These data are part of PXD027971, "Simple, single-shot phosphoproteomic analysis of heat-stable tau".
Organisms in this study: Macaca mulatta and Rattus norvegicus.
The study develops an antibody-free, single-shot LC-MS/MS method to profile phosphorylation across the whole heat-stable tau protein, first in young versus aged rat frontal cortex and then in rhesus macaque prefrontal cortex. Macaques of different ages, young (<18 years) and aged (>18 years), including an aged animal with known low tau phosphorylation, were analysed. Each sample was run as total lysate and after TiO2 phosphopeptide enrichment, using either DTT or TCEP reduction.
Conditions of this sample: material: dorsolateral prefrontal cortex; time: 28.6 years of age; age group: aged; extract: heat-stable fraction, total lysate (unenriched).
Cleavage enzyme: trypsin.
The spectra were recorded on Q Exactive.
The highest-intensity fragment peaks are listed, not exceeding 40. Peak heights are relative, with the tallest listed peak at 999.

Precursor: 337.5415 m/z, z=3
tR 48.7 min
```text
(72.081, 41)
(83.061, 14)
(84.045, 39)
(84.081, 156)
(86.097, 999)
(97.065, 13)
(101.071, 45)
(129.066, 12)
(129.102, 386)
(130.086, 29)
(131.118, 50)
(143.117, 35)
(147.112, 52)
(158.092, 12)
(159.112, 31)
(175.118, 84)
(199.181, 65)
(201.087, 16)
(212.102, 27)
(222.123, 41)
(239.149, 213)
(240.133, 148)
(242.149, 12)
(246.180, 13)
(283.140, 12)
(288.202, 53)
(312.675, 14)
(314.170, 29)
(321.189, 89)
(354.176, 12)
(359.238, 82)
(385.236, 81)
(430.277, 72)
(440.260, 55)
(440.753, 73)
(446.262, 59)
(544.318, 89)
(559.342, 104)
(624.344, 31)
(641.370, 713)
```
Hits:
  LQKPNAAIR, probability 99%
Modified residues: none; Formula: C44H79N15O12; Theoretical neutral mass: 1009.6033 Da; Precursor mass error: -0.6 ppm; Bonds covered: 7 of 8; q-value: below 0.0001; Neutral mass: 1009.603 Da
Fragment assignments: 175.118 is y1+, 288.202 is y2+, 359.238 is y3+, 430.277 is y4+, 544.318 is y5+, 641.370 is y6+, 321.189 is y6++, 385.236 is y7++, 242.149 is b2+, 158.092 is y1-NH3+, 624.344 is y6-NH3+, 312.675 is y6-NH3++, 440.753 is y8-NH3++, 212.102 is internal PN, 283.140 is internal PNA, 354.176 is internal PNAA, 84.045 is imm Q-NH3, 84.081 is imm K-NH3, 86.097 is imm L/I, 101.071 is imm Q